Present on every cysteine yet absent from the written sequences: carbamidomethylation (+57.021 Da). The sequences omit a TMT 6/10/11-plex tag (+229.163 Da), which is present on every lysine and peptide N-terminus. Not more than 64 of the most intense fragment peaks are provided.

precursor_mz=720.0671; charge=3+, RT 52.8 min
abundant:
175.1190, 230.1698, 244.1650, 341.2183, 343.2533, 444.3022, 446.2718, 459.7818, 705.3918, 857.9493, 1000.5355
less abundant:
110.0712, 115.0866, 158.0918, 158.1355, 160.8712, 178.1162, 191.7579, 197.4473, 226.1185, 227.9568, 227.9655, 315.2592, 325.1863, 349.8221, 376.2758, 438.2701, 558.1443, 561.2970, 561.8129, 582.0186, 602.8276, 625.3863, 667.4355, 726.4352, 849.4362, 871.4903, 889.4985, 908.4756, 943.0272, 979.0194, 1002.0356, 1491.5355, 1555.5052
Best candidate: LTPQGVENGDKDSLAR
Match probability: 99%
Could also be: none close
Mods: only the fixed ones
Calculated monoisotopic mass: 2157.1795 Da
Matched intensity: 51%
Backbone bonds with an ion: 8 of 15
Source protein: Phagocyte signaling-impaired protein (psidin, Q9VDQ7)
Matched peaks: cleaved tag at 230.1698, y4 at 446.2718, b1 at 343.2533, y1 at 175.1190, b2 at 444.3022, y6^2 at 459.7818, y14^2 at 857.9493, a1 at 315.2592, b5 at 726.4352, y14-17^2 at 849.4362, int. PQ at 226.1185, y15^2 at 908.4756, y9^2 at 602.8276, y1-17 at 158.0918, y5 at 561.2970

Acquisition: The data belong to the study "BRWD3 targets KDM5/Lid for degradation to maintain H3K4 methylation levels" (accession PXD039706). Organism: Drosophila melanogaster. Proteolytic enzyme: trypsin. Acquisition: HCD on Orbitrap Fusion.